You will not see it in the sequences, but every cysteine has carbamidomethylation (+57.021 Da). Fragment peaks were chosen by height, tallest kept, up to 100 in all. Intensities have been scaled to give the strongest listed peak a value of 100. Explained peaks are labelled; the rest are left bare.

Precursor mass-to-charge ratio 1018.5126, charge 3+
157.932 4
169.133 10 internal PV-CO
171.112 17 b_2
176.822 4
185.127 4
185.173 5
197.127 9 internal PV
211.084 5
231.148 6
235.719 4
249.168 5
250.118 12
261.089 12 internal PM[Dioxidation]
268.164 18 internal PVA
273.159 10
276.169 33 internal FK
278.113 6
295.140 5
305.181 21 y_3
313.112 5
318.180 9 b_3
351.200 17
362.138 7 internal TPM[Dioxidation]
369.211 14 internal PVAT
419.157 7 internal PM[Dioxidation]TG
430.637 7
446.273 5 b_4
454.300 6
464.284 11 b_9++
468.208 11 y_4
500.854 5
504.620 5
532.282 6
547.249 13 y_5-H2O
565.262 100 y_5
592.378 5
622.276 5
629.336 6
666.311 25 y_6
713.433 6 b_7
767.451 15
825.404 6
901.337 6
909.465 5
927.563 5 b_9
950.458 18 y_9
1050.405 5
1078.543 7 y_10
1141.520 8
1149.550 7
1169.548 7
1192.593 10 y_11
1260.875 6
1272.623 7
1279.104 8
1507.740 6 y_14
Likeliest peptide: VAFKPVATIM[Oxidation]QTQDSLDNKGNITPM[Dioxidation]TGK (confidence 0.40)
Precursor neutral mass: 3052.516 Da

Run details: The material is from Flavobacterium johnsoniae UW101. Enzyme used for proteolysis: trypsin. The mass spectrometer was Orbitrap Fusion Lumos.